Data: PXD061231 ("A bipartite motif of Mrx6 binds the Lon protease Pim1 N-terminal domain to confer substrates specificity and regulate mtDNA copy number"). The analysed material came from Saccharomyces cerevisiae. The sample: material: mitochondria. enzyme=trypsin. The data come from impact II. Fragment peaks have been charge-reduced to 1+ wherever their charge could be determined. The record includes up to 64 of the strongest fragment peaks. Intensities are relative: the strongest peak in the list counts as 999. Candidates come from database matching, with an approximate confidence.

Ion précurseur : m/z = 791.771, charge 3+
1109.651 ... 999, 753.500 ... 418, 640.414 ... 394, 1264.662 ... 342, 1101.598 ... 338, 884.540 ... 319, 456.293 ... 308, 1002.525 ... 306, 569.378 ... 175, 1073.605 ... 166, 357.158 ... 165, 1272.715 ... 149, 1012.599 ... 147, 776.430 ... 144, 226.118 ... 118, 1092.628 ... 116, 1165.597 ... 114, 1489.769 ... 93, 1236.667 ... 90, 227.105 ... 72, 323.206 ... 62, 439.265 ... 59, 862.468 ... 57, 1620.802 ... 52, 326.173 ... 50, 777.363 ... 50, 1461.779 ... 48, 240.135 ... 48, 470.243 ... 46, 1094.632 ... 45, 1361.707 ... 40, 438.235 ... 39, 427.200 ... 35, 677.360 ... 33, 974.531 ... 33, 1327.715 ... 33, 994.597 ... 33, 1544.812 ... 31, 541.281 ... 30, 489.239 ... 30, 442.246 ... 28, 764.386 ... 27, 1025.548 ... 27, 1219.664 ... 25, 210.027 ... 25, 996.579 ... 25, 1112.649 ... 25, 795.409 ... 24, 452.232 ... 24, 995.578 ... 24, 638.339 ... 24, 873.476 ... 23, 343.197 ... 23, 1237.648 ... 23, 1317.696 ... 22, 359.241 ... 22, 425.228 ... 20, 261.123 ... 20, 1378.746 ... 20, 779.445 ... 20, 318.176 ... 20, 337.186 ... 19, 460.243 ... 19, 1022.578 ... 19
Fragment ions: 359.241 y3 +IAR, 456.293 y4 +P, 569.378 y5 +L, 640.414 y6 +A, 753.500 y7 +L, 884.540 y8 +M, 1012.599 y9 +Q, 1109.651 y10 +P, 1272.715 y11 +Y, 240.135 b2 +[-17.0265]-QK, 337.186 b3 +P, 677.360 b6 +PKD, 776.430 b7 +V, 873.476 b8 +P, 1002.525 b9 +E, 1101.598 b10 +V, 1264.662 b11 +Y, 1361.707 b12 +P, 1489.769 b13 +Q, 1620.802 b14 +M, 439.265 y4-NH3, 995.578 y9-NH3, 1092.628 y10-NH3, 974.531 a9, 1073.605 a10, 1236.667 a11, 1461.779 a13, 226.118 int. PQ, 227.105 int. PE, 261.123 int. YP, 323.206 int. KPP, 326.173 int. VPE, 343.197 int. KDV, 357.158 int. PQM, 438.235 int. PPKD, 470.243 int. PQML, 541.281 int. PQMLA, 996.579 y9-NH3 iso1
Top candidate: [-17.0265]-QKPPKDVPEVYPQMLALPIAR, 0.99
Matched intensity: 87%
Backbone bonds with an ion: 15 of 20
Observed mass: 2372.291 Da
Residues the ladder does not order: Q1-K2, P4-D6, I19-R21